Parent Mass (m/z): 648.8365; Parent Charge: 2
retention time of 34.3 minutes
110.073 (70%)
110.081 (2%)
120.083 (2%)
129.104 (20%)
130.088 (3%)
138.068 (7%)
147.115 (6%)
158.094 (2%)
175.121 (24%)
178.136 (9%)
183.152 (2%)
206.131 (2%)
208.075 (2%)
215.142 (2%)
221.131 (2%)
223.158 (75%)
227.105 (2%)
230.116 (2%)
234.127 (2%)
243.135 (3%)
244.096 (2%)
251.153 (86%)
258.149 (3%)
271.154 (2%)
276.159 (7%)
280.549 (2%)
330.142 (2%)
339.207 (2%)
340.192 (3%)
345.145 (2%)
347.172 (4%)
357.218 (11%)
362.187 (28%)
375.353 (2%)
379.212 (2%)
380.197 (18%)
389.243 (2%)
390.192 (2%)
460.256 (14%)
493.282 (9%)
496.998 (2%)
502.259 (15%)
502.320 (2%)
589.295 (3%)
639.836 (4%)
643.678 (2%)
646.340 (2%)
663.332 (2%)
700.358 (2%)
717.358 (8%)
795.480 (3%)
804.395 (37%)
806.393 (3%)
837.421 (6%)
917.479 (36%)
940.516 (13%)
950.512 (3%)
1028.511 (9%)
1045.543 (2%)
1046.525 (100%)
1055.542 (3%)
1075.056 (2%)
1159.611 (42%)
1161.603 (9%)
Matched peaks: 110.073 [imm. H], 158.094 [y1-17], 175.121 [y1], 215.142 [int LQ[Deamidated]-28], 223.158 [a2], 243.135 [int LQ[Deamidated]], 251.153 [b2], 330.142 [y3-17], 345.145 [int SQE], 347.172 [y3], 362.187 [b3-18], 380.197 [b3], 460.256 [y4], 493.282 [b4], 589.295 [y5], 639.836 [parent-18(2+)], 717.358 [y6], 804.395 [y7], 837.421 [b7], 917.479 [y8], 950.512 [b8], 1028.511 [y9-18], 1046.525 [y9], 1159.611 [y10]
Peptide matches: {"HLQ[Deamidated]ISQEIGDR": "99%"}
PTMs: deamidation on Q3; Calculated mass: 1295.6470 Da; Precursor mass error: +8.8 ppm; From protein: G-protein-signaling modulator 1 (GPSM1, Q86YR5); Location: 355-365; Taxon: Homo sapiens; Stretches of unproven order: G9-D10

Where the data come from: The sample under study is from Homo sapiens. Peptides were generated by digestion with trypsin. Frag. method: HCD.